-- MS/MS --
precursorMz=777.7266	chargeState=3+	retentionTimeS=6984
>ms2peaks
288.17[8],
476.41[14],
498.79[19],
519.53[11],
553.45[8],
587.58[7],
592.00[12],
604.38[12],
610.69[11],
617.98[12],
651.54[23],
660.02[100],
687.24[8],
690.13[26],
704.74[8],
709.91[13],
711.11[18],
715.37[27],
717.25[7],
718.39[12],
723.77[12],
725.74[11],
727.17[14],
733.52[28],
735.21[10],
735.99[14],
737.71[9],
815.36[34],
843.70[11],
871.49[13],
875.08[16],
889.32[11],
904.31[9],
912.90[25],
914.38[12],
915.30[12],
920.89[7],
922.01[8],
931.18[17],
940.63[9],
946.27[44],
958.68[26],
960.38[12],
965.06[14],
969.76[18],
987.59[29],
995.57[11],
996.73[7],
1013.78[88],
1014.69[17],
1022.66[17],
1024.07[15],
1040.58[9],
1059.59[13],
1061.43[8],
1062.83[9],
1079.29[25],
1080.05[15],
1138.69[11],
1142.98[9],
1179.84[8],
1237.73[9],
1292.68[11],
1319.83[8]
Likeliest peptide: LTAMATHSSLPC[+57.0215]FAQQDIAIR (confidence 0.99)
Modified residues: carbamidomethylation on C12
Molecular formula: C100H163N29O31S2
Calculated mass: 2330.1511 Da
Error: +2.9 ppm
Matched intensity: 30%
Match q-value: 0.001
Source protein: Protein 4.2 (EPB42, O46510)
Residues: 562-582
Organism: Bos taurus
Order taken from the database: L1-L10, P11-C12, D17-A19
Peak annotations: {"288.17": "y2", "587.58": "y5", "660.02": "y11^2+", "715.37": "y6", "735.99": "b14-H2O^2+", "843.70": "y7", "914.38": "y8", "1013.78": "b19-H2O^2+ or b10", "1022.66": "b19^2+", "1061.43": "y9", "1079.29": "b20^2+"}

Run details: The sample is from Bos taurus. Recorded for this sample: material: brain cortex; health: healthy; treatment: aged (16-24 years). Protein cleavage by trypsin. Spectra were acquired by CID fragmentation; the instrument was LTQ Orbitrap. Expect fragment mass errors of up to 0.5 m/z.